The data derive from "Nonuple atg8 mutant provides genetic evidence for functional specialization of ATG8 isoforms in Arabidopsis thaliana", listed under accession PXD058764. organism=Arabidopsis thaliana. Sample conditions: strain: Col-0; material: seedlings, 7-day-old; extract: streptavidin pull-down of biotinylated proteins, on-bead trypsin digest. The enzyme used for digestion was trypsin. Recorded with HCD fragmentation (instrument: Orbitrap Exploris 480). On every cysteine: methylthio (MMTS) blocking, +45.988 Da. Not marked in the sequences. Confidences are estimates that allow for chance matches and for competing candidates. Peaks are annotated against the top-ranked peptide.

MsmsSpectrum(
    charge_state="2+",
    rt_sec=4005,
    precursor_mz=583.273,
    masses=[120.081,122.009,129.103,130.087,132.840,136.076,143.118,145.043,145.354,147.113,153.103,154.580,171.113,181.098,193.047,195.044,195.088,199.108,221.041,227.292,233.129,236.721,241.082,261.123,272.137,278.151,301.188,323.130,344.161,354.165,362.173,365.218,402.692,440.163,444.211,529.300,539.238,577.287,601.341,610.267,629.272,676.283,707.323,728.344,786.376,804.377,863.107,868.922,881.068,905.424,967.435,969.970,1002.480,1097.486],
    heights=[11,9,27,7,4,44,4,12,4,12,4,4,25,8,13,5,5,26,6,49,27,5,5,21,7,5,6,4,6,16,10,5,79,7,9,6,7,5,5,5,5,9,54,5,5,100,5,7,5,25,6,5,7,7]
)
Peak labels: 147.113 is y1, 440.163 is y4, 539.238 is y5, 610.267 is y6, 707.323 is y7, 354.165 is y7++, 804.377 is y8, 402.692 is y8++, 905.424 is y9, 1002.480 is y10, 261.123 is b2, 362.173 is b3, 129.103 is y1-H2O, 130.087 is y1-NH3, 444.211 is y9-H2O++, 344.161 is b3-H2O, 233.129 is a2, 143.118 is internal-AV-CO, 171.113 is internal-AV, 181.098 is internal-PT-H2O, 199.108 is internal-PT, 365.218 is internal-PPAV, 136.076 is imm(Y)
Leading candidate: YPTPPAVCSGK
Certainty: 0.99
Modified residues: only the fixed ones
Molecular formula: C51H80N12O15S2
Theoretical neutral mass: 1164.5308 Da
Intensity explained: 70%
Backbone bonds with an ion: 8 of 10
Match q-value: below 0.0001
Residues the ladder does not order: C8-G10